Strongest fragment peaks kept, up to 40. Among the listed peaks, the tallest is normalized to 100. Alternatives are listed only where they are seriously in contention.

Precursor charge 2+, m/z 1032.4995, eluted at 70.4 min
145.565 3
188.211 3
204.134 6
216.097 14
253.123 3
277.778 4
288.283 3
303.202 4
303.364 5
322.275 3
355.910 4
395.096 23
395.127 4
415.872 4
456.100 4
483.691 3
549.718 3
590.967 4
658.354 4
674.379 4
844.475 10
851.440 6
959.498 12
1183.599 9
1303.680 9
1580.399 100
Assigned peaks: y2 +GK (204.134) | y3 +V (303.202) | y8 (844.475) | y9 +D (959.498) | b2 +NT (216.097)
Candidates:
* NTGSSTDVTEIDGLIEEVGK	fairly confident, 90%
Modified residues: none; Mass error: -3.0 ppm; Matched intensity: 19%; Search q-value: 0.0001; Residues the ladder does not order: N1-T2, G3-I11, G13-E17, G19-K20

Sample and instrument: Sample: Schistosoma mansoni. Conditions of this sample: material: esophageal fragment of adult worm; time: adult, 45 days after mouse infection. The peptides come from proteins digested with trypsin. MS used: Q Exactive HF.